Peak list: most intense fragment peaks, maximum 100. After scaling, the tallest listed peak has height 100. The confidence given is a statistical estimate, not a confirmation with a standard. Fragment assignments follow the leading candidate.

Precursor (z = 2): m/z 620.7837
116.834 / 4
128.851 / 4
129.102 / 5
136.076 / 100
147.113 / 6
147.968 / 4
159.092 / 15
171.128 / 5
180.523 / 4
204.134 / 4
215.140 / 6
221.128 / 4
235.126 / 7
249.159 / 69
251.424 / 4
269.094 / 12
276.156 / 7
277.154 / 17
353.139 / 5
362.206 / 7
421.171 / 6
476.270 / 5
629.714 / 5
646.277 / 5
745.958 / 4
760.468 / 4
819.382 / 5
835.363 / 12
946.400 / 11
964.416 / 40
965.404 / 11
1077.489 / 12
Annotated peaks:
| m/z | ion |
|---|---|
| 129.10 | y1-H2O |
| 136.08 | Imm-Y |
| 147.11 | y1 |
| 249.16 | a2 |
| 276.16 | y2 |
| 277.15 | b2 |
| 476.27 | y4 |
| 835.36 | y7 |
| 946.40 | y8-H2O |
| 964.42 | y8 |
| 965.40 | b8 |
| 1077.49 | y9 |
ID: YLEDDESLEK - 99%
Calculated mass: 1239.5507 Da | Precursor error: +1.7 ppm | Intensity explained: 72% | Backbone bonds with an ion: 6 of 9 | Species: Physcomitrium patens | Measured neutral mass: 1239.553 Da | Residues whose order the peaks leave open: D4-E6, S7-L8

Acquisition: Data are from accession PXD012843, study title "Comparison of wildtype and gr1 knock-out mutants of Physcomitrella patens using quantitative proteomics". The sample originates from Physcomitrium patens. The study asks how loss of the plastid/mitochondrial glutathione reductase GR1 affects the moss proteome and redox balance. Wild-type background (redox sensor line) and gr1 knockout protonema were metabolically labelled with 15N and mixed, under low light or after 1 h of high light, with one label swap per light condition. Sample conditions: material: protonema; treatment: low light; mixed genotypes: wild type background (plastid roGFP2 sensor line) and gr1 knockout. Digestion: trypsin. Fragmentation: HCD; instrument: Q Exactive.